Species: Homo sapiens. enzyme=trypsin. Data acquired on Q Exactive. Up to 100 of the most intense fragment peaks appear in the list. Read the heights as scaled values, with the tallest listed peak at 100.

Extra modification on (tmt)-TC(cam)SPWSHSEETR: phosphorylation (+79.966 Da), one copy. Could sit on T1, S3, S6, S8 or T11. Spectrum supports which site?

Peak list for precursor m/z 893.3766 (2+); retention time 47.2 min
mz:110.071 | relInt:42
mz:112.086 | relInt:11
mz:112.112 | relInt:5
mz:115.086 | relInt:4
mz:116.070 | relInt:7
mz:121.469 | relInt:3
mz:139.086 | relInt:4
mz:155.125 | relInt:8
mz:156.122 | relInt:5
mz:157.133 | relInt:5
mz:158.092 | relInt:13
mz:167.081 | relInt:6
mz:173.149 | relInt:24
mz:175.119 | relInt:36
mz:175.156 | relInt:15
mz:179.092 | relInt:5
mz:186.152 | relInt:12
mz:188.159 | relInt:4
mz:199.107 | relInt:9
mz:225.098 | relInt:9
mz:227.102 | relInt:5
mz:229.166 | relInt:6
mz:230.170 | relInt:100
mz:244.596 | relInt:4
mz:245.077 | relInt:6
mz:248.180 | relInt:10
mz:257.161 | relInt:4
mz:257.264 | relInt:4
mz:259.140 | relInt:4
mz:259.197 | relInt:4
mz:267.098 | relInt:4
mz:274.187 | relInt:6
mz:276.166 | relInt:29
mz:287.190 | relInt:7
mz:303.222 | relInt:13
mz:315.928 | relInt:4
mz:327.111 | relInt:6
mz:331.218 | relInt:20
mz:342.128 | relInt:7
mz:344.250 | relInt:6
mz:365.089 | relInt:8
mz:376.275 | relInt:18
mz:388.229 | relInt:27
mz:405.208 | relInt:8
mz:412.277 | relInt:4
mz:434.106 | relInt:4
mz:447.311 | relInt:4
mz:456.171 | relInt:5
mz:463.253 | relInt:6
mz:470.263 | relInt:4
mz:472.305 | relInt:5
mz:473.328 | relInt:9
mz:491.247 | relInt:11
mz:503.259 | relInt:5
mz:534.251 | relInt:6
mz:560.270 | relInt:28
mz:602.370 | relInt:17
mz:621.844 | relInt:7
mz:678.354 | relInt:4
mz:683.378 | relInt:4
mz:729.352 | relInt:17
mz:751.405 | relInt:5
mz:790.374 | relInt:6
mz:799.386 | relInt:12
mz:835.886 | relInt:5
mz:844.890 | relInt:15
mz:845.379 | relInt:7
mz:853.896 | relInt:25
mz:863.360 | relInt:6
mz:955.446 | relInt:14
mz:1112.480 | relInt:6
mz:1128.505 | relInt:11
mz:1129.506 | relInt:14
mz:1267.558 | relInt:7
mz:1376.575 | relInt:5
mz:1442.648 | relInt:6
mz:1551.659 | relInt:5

So it is S3: (tmt)-TC(cam)S(ph)PWSHSEETR. b1 at 331.218 and b2 at 491.247 will fit S3 but will not fit T1. With the modification on S3 there is a fit to y7 at 845.379 and y9 at 1128.505; with it on S6 there is not. The fragment evidence, y7 at 845.379 and y9 at 1128.505, agrees with S3 but not with S8.

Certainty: near certain
Peaks accounted for: 110.071 imm H, 112.086 imm R-17, 158.092 y1-17, 175.119 y1, 230.170 tag ion, 259.140 y2-17, 276.166 y2, 303.222 a1, 331.218 b1, 405.208 y3, 463.253 a2, 491.247 b2, 534.251 y4, 560.270 b3-98, 845.379 y7, 1128.505 y9, 1129.506 y9 13C